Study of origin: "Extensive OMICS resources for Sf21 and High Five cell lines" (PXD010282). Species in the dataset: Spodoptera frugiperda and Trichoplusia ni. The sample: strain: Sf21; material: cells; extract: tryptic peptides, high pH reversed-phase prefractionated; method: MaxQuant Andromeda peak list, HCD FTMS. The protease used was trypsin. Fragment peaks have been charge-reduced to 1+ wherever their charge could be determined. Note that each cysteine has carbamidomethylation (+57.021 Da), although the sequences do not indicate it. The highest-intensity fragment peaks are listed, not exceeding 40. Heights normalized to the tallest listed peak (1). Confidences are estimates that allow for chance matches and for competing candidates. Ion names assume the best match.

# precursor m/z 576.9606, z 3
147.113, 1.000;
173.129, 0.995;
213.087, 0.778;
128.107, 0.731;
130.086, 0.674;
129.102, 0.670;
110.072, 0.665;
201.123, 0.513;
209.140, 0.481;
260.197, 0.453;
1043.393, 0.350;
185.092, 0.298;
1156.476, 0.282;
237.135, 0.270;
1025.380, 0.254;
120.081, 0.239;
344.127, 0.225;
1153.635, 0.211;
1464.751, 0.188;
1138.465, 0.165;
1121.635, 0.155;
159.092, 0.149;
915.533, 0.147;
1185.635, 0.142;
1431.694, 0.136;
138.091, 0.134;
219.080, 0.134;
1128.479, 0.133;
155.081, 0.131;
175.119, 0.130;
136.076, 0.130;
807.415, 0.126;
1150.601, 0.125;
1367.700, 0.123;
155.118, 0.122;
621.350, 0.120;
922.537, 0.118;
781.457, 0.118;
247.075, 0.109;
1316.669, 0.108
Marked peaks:
147.113 → y1 +K
260.197 → y2 +I
1185.635 → y10
1316.669 → y11 +M
1431.694 → y12 +D
201.123 → b2 +VT
129.102 → y1-18
130.086 → y1-17
922.537 → y8-64
1121.635 → y10-64
1367.700 → y12-64
1464.751 → y13-64
173.129 → a2
344.127 → int. PDM
110.072 → immonium H
Interpretation: VTPDMAQM(ox)DHTLIIK (fairly high, 90%)
PTMs: oxidation on M8; Elemental formula: C74H125N19O24S2; Precursor mass error: +0.8 ppm; Bonds covered: 6 of 14; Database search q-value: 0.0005; Observed mass: 1727.860 Da; Stretches of unproven order: V1-T2, A6-I13